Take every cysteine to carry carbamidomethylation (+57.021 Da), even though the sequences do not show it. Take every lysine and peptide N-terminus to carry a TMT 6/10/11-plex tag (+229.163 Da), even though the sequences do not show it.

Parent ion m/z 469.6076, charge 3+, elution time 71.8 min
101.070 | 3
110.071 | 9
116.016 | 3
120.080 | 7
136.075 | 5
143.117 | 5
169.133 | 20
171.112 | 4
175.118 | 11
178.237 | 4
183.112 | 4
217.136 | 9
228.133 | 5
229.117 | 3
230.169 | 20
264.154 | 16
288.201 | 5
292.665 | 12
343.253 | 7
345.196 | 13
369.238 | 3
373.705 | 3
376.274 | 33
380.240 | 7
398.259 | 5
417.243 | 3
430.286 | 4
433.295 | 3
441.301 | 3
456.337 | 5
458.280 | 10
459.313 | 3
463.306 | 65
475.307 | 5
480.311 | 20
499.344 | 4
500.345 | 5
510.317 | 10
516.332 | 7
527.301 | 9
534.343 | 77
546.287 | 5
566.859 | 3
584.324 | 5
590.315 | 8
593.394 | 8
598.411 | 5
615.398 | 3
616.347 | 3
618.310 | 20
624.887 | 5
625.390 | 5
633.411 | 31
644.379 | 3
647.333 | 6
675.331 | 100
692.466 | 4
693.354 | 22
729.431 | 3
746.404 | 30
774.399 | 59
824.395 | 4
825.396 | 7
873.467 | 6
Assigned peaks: 675.331 is b4; 534.343 is y3; 463.306 is y2; 774.399 is b5; 376.274 is y1; 633.411 is y4; 746.404 is a5; 618.310 is b3; 230.169 is whole tag; 345.196 is b1; 458.280 is b2; 590.315 is a3; 516.332 is y3-18; 873.467 is b6; 647.333 is a4; 143.117 is int(VA-28); 171.112 is int(VA); 430.286 is a2; 615.398 is y4-18
Top candidate: DLCGVVASK, probability 99%
Elemental formula: C55[13C]8H109N13[15N]2O18S | Error: +0.3 ppm | From protein: Ribonuclease inhibitor (RNH1, A0ABI7W5Q9) | Taxon: Felis catus

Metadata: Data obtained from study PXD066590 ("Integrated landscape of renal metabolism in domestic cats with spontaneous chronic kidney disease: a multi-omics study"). Material from Felis catus was analysed. Sample conditions: material: kidney cortex. Cleavage enzyme: trypsin. The peptides were measured on Orbitrap Fusion Lumos.